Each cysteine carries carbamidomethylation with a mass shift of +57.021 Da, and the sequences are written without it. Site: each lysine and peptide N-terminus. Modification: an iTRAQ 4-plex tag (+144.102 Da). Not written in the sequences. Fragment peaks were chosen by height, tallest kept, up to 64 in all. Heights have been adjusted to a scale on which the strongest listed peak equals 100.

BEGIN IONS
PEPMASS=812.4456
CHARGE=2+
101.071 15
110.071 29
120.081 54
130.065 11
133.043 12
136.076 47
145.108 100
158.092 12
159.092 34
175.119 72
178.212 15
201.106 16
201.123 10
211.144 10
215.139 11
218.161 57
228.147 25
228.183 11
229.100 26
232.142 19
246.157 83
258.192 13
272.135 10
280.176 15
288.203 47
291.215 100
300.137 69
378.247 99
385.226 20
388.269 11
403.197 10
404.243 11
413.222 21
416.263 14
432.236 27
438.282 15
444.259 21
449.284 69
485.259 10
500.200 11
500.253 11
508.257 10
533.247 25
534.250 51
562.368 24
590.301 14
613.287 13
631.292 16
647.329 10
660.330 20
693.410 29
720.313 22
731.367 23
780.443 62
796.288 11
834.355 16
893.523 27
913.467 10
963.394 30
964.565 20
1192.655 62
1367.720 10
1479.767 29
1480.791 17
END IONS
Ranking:
- TWPMAISMLASK	99%
Monoisotopic mass: 1622.8768 Da | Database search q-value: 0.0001
Annotated peaks: 291.215 -> y1, 378.247 -> y2, 449.284 -> y3, 562.368 -> y4, 693.410 -> y5, 780.443 -> y6, 893.523 -> y7, 964.565 -> y8, 1192.655 -> y10, 246.157 -> b1, 432.236 -> b2, 660.330 -> b4, 731.367 -> b5, 913.467 -> b7-18, 218.161 -> a1, 404.243 -> a2, 201.106 -> int(PM-28), 201.123 -> int(IS), 229.100 -> int(PM), 300.137 -> int(PMA), 413.222 -> int(PMAI), 500.253 -> int(PMAIS), 631.292 -> int(PMAISM), 159.092 -> Imm-W, 145.108 -> tag ion

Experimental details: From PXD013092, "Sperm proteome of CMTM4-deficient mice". This one is from Mus musculus. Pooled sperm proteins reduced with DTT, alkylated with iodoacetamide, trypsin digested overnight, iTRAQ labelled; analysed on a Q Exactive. Conditions of this sample: material: sperm; itraq mix: Cmtm4 knockout and wild type. The digest was prepared with trypsin. Note that the instrument was Q Exactive.